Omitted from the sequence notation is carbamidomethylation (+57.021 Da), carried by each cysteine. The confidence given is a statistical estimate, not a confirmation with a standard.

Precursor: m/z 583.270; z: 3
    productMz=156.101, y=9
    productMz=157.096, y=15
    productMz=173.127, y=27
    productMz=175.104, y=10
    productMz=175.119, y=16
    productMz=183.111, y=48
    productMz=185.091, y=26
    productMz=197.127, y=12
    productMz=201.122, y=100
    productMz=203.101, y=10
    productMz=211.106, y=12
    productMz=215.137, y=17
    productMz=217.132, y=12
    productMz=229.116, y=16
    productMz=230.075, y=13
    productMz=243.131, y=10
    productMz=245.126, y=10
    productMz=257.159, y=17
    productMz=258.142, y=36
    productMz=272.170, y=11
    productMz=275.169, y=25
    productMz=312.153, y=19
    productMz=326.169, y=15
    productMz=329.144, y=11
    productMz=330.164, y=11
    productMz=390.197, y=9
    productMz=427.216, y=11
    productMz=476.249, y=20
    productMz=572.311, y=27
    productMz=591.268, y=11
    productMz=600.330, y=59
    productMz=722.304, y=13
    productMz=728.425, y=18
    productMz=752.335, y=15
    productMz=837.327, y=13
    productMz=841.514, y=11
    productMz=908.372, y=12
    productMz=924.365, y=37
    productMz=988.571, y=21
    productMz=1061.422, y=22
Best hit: FPSIELHSDMDATER (0.99)
Formula: C74H114N20O27S
Theoretical neutral mass: 1746.7883 Da
Intensity explained: 23%
Cleavages seen: 7 of 14
Measured neutral mass: 1746.788 Da
Residues the ladder does not order: F1-P2, S3-L6, D11-E14
Assignments:
175.12 y1
217.13 a2
245.13 b2
312.15 int SIE-H2O
330.16 int SIE
427.22 int PSIE
591.27 y5
722.30 y6
752.34 y13++
837.33 y7
924.37 y8
1061.42 y9

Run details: The proteins were cleaved with trypsin. MS2 spectra: HCD, acquired on Q Exactive.